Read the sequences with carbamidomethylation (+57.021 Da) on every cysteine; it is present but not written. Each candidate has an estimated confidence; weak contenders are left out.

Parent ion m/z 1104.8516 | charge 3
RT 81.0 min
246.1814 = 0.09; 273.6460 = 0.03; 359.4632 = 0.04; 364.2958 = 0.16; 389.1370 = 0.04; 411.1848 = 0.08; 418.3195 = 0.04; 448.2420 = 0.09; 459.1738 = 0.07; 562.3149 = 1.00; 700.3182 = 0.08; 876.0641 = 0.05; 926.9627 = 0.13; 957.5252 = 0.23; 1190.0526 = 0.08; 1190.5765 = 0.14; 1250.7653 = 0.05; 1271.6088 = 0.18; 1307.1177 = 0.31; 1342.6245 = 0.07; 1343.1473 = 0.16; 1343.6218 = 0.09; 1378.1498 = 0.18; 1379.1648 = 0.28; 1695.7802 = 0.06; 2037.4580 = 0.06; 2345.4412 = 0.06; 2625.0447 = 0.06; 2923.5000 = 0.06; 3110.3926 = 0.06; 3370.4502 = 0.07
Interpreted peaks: 246.1814 [y2]; 448.2420 [y4]; 459.1738 [b4]; 700.3182 [b7]; 957.5252 [y9]; 1190.0526 [y21^2]; 1271.6088 [y22^2]; 1307.1177 [y23^2]; 1342.6245 [y24^2]; 1378.1498 [y25^2]; 1695.7802 [y15]
Hits:
* AEEEVAAAYADELVRCPSCSFPALLDSDVK 90%
Modifications: only the fixed ones | Chemical formula: C142H222N36O51S2 | Precursor mass error: +0.1 ppm | Cleavages seen: 10 of 29 | Protein's organism: Homo sapiens | Residues whose order the peaks leave open: A1-E4, A10-R15, C16-F21, P22-D26, S27-D28, V29-K30

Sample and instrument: In terms of species, the sample is from Homo sapiens. Recorded for this sample: strain: U2OS; treatment: hydroxyurea; time: 2 h; extract: His10-SUMO-2 conjugate purification (denaturing). Cleaved with trypsin. The fragmentation method was HCD.